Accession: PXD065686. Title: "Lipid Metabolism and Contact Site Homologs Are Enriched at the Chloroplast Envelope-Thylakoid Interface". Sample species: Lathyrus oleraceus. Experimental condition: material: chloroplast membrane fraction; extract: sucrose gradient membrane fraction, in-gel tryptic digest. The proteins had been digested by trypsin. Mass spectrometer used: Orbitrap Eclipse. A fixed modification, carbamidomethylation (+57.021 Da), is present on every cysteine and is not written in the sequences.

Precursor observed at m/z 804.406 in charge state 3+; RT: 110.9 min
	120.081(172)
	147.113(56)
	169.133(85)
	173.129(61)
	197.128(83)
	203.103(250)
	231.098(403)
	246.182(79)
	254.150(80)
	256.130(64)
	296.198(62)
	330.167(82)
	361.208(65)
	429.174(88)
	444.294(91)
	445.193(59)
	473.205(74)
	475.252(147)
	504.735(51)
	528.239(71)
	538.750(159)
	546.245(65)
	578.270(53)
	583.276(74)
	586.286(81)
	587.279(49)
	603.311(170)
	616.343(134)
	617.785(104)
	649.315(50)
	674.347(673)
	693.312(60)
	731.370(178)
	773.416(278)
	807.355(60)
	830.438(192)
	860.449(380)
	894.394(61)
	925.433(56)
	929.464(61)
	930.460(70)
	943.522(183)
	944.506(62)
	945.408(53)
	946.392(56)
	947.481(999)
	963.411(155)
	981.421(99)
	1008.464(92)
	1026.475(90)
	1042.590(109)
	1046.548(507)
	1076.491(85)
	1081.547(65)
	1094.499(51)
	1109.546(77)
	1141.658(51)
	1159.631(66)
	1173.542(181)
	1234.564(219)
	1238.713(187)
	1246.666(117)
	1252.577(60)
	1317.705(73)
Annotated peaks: 120.081 is imm. F | 147.113 is y1 | 203.103 is a2 | 231.098 is b2 | 246.182 is y2 | 330.167 is b3 | 361.208 is y3 | 429.174 is internal AQND | 445.193 is b4 | 475.252 is y4 | 546.245 is b5 | 586.286 is y5-NH3 | 603.311 is y5 | 674.347 is y6 | 693.312 is b6 | 773.416 is y7 | 807.355 is b7 | 860.449 is y8 | 894.394 is b8 | 929.464 is y9-H2O | 930.460 is y9-NH3 | 947.481 is y9 | 963.411 is b9-H2O | 981.421 is b9 | 1046.548 is y10 | 1076.491 is b10-H2O | 1094.499 is b10 | 1159.631 is y11 | 1234.564 is b12-H2O | 1246.666 is y12 | 1252.577 is b12 | 1317.705 is y13
Putative peptide: TEVDTFNSSLASLVSSVAQNDVK - 0.99
Modified residues: none | Calculated mass: 2410.1864 Da | Backbone bonds with an ion: 21 of 22 | From protein: Maintenance of Photosystem II under High light 2 C-terminal domain-containing protein (KIW84_041312, A0A9D4X9L1) | Precursor neutral mass: 2410.196 Da | Stretches of unproven order: T1-E2